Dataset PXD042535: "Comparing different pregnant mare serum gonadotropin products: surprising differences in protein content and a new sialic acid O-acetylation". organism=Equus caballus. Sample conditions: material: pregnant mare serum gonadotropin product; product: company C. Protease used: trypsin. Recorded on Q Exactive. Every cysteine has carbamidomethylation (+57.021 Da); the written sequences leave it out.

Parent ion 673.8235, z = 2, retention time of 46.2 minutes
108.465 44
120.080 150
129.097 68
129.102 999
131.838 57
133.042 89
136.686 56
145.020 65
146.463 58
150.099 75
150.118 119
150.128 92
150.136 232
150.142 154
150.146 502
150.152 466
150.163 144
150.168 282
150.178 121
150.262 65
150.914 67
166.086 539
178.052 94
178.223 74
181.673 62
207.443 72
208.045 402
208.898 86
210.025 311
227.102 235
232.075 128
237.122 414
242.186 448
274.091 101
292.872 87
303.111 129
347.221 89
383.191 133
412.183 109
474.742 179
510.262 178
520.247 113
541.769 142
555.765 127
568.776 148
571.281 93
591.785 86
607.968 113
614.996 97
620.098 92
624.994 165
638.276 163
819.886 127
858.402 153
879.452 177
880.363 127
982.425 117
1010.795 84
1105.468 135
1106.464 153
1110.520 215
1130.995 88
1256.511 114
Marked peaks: y(1) = 166.09; b(2) = 242.19; y(2) = 237.12; b(10) = 1110.52; b(8) = 879.45; PEPDAQ internal = 638.28; y(10) M+1 = 1106.46; imm(F) = 120.08; y(10) = 1105.47; CAA internal = 303.11; b(10)^2+ = 555.77; b(9)^2+ = 520.25; PDAQ internal = 412.18; imm(C(cam)) = 133.04
Proposed peptides:
#1 LKPEPDAQCAAF: more likely than not
Precursor neutral mass: 1345.632 Da